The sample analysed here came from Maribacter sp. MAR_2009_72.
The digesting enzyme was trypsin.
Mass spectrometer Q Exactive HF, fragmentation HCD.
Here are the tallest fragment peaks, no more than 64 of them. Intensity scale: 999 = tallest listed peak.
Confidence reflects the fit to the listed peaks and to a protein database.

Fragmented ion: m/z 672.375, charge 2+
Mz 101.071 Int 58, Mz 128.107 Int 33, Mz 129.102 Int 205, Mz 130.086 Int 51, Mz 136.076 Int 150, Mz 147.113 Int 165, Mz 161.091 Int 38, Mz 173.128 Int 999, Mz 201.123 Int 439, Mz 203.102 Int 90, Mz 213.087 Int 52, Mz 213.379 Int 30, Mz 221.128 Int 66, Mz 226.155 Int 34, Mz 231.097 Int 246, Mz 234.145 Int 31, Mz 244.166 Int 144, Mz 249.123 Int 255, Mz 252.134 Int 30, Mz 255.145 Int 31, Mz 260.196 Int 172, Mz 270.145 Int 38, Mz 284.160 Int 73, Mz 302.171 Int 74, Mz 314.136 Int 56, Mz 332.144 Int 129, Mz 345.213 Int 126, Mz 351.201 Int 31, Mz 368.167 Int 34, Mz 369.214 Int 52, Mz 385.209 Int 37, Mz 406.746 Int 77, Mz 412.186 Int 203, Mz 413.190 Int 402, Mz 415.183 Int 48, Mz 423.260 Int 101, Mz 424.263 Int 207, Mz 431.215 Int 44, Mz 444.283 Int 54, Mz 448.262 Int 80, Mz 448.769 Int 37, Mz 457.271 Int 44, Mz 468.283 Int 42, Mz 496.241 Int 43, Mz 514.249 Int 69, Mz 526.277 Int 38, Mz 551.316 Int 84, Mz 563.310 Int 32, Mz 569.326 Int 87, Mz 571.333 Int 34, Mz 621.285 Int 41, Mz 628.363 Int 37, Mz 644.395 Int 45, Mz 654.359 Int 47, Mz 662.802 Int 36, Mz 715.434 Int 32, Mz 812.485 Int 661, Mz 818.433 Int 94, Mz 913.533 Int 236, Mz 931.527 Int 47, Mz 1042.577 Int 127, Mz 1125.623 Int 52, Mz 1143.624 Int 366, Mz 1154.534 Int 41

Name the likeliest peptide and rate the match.
1) TVTETPATVVTPK: 99%

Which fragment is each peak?
129.102  y1-H2O
130.086  y1-NH3
147.113  y1
173.128  a2
201.123  b2
203.102  internal-TE-CO
213.087  internal-TE-H2O
226.155  y2-H2O
231.097  internal-TE
244.166  y2
252.134  internal-TPA-H2O
270.145  internal-TPA
284.160  b3-H2O
302.171  b3
314.136  internal-TET-H2O
332.144  internal-TET
345.213  y3
369.214  internal-PATV
406.746  y8^2
431.215  b4
444.283  y4
448.262  y9-H2O^2
457.271  y9^2
468.283  internal-PATVV
514.249  b5-H2O
563.310  y11-H2O^2
569.326  internal-PATVVT
644.395  y6
715.434  y7
812.485  y8
913.533  y9
1042.577  y10
1125.623  y11-H2O
1143.624  y11

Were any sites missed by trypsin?
Count: 0.